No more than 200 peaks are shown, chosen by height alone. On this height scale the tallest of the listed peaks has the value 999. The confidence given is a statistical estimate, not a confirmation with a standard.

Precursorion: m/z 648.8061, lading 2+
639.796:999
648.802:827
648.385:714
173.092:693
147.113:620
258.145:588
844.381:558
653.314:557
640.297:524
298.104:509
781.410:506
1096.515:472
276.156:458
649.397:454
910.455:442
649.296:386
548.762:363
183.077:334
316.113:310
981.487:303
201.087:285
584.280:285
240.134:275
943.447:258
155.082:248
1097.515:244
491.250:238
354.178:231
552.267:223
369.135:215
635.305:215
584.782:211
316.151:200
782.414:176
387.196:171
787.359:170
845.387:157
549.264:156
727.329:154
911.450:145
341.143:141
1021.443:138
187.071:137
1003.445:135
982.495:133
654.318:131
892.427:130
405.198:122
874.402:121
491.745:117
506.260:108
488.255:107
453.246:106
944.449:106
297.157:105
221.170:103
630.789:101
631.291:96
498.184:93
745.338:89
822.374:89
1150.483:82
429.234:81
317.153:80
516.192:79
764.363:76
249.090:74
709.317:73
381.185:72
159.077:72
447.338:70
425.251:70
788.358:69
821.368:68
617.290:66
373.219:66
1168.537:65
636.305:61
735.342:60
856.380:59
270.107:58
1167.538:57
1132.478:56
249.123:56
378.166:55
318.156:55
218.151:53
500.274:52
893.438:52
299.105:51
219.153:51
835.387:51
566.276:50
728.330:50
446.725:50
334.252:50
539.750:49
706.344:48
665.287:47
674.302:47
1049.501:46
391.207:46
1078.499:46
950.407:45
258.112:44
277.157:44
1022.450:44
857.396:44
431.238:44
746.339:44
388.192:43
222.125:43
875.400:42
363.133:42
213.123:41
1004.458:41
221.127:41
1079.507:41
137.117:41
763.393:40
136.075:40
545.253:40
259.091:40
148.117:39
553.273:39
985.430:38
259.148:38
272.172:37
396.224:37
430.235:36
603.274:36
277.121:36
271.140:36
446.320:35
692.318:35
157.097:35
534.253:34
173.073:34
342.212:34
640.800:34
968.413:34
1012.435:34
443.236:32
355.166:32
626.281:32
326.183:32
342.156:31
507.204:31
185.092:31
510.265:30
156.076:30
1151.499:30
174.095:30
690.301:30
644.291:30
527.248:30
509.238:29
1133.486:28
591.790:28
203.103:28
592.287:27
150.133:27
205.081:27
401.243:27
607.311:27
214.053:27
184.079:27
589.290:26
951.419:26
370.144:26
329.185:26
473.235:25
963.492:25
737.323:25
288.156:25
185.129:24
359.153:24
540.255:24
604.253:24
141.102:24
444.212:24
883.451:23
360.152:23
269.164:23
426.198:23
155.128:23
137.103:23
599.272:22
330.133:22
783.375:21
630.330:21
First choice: [-17.0265]-QK[+114.0429]VGPSDDTPR, strong, 90%
Mods: cyclisation to pyroglutamate on the N-terminus and a diglycine remnant of ubiquitin on K2
Molecular formula: C53H85N17O21
Precursor mass error: -10.0 ppm
Protein: Phosphoinositide 3-kinase regulatory subunit 4 (PIK3R4, Q99570)
Protein positions: 1308-1318
Peak identities: y2 at 272.172, a2 at 326.183, b2 at 354.178, y3 at 373.219, b7 2+ at 405.198, a3 at 425.251, b3 at 453.246, b4 at 510.265, y5 at 603.274, y6 at 690.301, y7 at 787.359, y7 13C at 788.358, y8 at 844.381, y8 13C at 845.387, y9 at 943.447, y9 13C at 944.449

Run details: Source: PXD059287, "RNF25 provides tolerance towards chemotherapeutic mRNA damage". The sample analysed here came from Homo sapiens. The sample: strain: HAP1; material: cells; dose: 5 µM; time: 4 hours; extract: diGly (ubiquitin remnant) peptide enrichment. Protease used: trypsin. For these measurements the instrument was Q Exactive Plus and fragmentation was done by HCD.